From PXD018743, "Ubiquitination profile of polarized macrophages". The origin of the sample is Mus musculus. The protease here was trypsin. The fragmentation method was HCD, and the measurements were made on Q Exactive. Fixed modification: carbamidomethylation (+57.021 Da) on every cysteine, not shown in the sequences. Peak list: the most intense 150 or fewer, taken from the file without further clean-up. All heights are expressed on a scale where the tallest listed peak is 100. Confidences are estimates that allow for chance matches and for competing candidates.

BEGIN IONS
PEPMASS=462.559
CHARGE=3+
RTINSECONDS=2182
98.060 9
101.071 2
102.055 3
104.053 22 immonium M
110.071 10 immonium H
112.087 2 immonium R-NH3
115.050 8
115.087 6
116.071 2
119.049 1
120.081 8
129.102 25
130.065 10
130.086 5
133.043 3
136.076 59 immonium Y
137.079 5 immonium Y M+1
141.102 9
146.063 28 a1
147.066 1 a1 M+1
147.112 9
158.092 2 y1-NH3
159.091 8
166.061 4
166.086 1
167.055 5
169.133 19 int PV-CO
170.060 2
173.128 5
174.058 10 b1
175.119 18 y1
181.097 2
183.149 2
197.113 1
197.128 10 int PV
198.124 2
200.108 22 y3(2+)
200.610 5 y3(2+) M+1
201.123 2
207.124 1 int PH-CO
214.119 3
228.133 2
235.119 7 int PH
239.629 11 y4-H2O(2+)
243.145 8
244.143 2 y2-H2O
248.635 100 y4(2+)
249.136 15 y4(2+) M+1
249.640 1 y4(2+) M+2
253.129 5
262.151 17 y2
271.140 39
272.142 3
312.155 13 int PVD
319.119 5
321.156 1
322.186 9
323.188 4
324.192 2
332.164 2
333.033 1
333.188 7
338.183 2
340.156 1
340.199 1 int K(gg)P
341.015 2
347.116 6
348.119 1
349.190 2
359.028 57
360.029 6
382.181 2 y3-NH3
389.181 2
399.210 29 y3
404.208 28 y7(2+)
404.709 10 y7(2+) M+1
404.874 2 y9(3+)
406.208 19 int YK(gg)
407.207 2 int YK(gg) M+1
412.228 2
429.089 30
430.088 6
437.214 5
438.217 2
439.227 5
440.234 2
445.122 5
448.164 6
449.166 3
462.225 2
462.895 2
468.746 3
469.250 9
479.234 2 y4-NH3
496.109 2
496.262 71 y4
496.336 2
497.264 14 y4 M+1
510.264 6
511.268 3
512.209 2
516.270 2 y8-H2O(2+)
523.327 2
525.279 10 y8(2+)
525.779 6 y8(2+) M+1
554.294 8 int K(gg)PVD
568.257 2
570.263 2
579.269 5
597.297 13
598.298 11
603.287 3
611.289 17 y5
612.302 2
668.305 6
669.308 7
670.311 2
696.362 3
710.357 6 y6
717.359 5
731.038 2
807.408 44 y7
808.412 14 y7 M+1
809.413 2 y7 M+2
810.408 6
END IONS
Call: (ac)-MYK(gg)PVDPHSR (0.99)
Formula: C60H92N18O18S | Matched intensity: 59% | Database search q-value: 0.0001 | Protein match: Double-stranded RNA-binding protein Staufen homolog 1 (Stau1, Q9Z108) | Position in protein: 1-10 | Taxon: Mus musculus | Order not shown by the fragments: none